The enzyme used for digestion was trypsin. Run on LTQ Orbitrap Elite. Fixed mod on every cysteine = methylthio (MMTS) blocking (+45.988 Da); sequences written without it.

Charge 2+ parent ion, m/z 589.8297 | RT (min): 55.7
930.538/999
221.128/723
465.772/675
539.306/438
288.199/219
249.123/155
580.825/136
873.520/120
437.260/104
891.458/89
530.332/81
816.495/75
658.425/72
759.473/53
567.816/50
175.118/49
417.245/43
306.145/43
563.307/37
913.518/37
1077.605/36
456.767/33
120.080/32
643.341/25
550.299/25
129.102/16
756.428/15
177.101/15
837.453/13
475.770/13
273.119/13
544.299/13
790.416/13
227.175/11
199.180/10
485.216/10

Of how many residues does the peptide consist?
Length: 11 residues.

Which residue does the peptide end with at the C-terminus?
It is arginine (R).

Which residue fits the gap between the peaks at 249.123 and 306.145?
The interval measures 57.022 and matches glycine (G), residue mass 57.021.

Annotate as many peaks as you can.
y1 +R = 175.118 | y8 = 873.520 | y8++ = 437.260 | y9 +G = 930.538 | y9++ = 465.772 | y10 +F = 1077.605 | y10++ = 539.306 | b2 +TF = 249.123 | b3 +G = 306.145 | b9 = 891.458 | y9-NH3 = 913.518 | y9-H2O++ = 456.767 | a2 = 221.128 | prec-H2O++ = 580.825 | immonium F = 120.080

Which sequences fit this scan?
TFGAGTKLDLR (0.98)

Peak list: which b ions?
b2, b3 and b9.